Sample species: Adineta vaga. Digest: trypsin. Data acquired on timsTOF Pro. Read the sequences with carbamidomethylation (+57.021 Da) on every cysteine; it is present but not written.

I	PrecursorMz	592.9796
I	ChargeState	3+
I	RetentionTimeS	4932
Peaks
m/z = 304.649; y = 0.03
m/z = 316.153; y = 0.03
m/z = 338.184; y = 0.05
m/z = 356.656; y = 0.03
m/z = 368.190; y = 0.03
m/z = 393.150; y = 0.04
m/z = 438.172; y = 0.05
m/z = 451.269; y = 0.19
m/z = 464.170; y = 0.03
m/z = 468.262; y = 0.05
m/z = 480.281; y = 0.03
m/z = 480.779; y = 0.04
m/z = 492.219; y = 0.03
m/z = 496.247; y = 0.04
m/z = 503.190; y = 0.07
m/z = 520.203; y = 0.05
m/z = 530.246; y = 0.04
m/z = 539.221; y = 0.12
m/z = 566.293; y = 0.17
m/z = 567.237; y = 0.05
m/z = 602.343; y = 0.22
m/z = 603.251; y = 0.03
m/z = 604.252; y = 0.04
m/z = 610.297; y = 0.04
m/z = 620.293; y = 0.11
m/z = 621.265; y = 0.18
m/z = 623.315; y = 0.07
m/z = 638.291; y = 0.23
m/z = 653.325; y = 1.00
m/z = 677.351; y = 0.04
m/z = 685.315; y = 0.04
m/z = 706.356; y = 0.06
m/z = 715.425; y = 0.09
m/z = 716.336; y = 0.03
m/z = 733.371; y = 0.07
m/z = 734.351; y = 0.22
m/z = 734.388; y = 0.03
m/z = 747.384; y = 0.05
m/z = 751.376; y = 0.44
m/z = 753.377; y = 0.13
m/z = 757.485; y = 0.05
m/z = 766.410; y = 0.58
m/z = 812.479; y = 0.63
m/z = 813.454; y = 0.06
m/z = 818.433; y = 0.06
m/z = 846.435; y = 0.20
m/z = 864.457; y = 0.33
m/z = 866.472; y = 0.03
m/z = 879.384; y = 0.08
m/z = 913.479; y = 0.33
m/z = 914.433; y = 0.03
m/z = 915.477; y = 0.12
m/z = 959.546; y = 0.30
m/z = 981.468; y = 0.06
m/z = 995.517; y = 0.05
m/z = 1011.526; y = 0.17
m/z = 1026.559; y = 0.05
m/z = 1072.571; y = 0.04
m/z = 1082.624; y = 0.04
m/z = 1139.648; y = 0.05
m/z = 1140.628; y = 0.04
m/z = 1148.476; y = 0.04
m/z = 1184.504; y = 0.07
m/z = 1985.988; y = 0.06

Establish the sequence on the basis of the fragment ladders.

The precursor appears at m/z 592.9796 with charge 3+; its neutral mass is 1775.917 Da.

y series, C-terminal residue first, counted from water plus a proton (19.018):
y2 338.184: +319.166 = a gap (could be R + Y, in either order)
y3 451.269: +113.085 = L/I
y4 566.293: +115.024 = D
y5 653.325: +87.032 = S
y6 766.410: +113.085 = L/I
y7 913.479: +147.069 = F
y8 1026.559: +113.080 = L/I
y9 1139.648: +113.089 = L/I
Between the last y ion and the whole peptide (MH+): 637.28 = unidentified residues

From a start of one proton (1.007), the b ions read from the N-terminal end:
b? 438.172: +437.165 = unidentified residues
b? 539.221: +101.049 = T
b? 638.291: +99.070 = V
b? 751.376: +113.085 = L/I
b? 864.457: +113.081 = L/I
b? 1011.526: +147.069 = F

Together the steps give {437.165}TVLLFLSDL{319.166}, with each open stretch written as its mass. Mass does not tell L from I, so L stands for either.

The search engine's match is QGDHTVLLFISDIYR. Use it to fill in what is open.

437.165 = QGDH (calculated 437.166)
319.166 = YR (calculated 319.164)
Whole peptide: calculated 1775.921 Da, measured 1775.917.

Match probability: 0.99
Explained peaks: int(ISD) (316.15); y2 (338.18); b4 (438.17); y3 (451.27); b5 (539.22); y4 (566.29); a6 (610.30); b6-NH3 (621.27); b6 (638.29); y5 (653.33); b7-H2O (733.37); b7-NH3 (734.35); b7 (751.38); y6 (766.41); b8 (864.46); y7 (913.48); b9 (1011.53); y8 (1026.56); y9 (1139.65)